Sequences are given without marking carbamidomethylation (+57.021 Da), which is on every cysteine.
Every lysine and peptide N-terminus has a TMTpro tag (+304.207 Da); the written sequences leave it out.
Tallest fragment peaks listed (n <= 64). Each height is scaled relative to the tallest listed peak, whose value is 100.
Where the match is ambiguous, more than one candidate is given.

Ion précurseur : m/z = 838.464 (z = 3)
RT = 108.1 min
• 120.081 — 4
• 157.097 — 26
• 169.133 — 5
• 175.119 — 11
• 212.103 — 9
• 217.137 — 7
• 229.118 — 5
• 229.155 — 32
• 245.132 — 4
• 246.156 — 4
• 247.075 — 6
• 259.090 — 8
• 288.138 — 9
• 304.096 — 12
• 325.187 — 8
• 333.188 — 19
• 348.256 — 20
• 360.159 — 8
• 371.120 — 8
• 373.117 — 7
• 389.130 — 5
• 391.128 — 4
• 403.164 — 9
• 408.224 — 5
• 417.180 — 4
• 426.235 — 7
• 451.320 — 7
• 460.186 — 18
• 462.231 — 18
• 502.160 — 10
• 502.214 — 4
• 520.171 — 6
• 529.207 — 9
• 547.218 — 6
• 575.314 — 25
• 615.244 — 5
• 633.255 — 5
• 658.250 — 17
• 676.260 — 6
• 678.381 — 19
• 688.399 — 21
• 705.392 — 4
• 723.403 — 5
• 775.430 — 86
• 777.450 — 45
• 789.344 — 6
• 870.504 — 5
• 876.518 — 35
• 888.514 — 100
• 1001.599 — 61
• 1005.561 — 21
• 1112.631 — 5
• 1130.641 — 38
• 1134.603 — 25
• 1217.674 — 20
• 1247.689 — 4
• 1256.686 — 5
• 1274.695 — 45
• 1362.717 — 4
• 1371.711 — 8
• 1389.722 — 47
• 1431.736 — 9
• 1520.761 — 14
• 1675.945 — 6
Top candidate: MIEVVEEIDSIPSLPNLTPL
Assignment confidence: 90%
Formula: C107[13C]7H190N22[15N]2O36S | Bond coverage: 8 of 19 | Organism: Rattus norvegicus | Neutral mass: 2512.370 Da | Termini: one end was not made by the enzyme
Annotation:
- y2, 229.155
- b3, 678.381
- b4, 777.450
- b5, 876.518
- b6, 1005.561
- b7, 1134.603
- b8, 1247.689
- b9, 1362.717
- b10-H2O, 1431.736

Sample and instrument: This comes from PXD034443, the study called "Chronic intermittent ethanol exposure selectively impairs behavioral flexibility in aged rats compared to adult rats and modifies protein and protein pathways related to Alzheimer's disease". The specimen is from Rattus norvegicus. Recorded for this sample: material: hippocampus; time: young adult (8 weeks old at start); tmt mix: ethanol gavage and water gavage rats; fraction: 23. Digestion: trypsin. Note that the instrument was Q Exactive HF.